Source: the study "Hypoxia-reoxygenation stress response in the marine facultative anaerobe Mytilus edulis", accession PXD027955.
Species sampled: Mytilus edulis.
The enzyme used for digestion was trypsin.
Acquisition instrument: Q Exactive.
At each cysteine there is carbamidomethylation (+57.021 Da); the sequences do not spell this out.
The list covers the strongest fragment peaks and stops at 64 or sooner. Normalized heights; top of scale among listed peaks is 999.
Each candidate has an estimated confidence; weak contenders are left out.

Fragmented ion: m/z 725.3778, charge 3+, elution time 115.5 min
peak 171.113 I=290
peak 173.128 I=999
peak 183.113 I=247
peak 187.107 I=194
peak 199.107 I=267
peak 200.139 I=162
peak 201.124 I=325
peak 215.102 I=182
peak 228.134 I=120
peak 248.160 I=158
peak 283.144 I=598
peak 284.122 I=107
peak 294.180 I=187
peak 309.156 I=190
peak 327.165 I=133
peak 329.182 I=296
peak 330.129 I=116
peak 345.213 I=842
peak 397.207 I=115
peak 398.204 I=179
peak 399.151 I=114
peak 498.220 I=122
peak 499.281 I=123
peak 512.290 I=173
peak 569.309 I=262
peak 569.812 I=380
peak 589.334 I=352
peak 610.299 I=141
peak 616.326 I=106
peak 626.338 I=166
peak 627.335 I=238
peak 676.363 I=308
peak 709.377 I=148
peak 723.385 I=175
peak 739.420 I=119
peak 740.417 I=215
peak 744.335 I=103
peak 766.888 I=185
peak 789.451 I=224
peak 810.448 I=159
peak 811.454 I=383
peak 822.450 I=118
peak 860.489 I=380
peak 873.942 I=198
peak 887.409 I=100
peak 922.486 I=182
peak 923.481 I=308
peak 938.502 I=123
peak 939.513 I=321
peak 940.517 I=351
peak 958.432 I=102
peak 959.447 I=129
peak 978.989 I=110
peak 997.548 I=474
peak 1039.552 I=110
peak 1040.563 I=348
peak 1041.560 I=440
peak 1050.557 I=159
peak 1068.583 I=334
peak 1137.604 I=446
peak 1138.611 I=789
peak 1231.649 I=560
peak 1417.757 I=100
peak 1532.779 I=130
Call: SLQVDVDSVYAHALSPFPTK (confidence 0.99)
Modified residues: none | Calculated monoisotopic mass: 2173.1055 Da | Precursor error: +2.8 ppm | Backbone bonds with an ion: 14 of 19 | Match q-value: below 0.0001 | Order not shown by the fragments: S1-L2, D5-V6, S8-V9, P16-F17, T19-K20
Assigned peaks:
  248.160 y2
  345.213 y3
  589.334 y5
  676.363 y6
  789.451 y7
  860.489 y8
  997.548 y9
  499.281 y9^2+
  1068.583 y10
  1231.649 y11
  616.326 y11^2+
  1417.757 y13
  709.377 y13^2+
  1532.779 y14
  766.888 y14^2+
  873.942 y16^2+
  923.481 y17^2+
  201.124 b2
  329.182 b3
  978.989 y18-NH3^2+
  183.113 b2-H2O
  173.128 a2
  171.113 int. PT-CO
  187.107 int. SV
  199.107 int. PT
  200.139 int. QV-CO
  215.102 int. VD
  228.134 int. QV
  330.129 int. DVD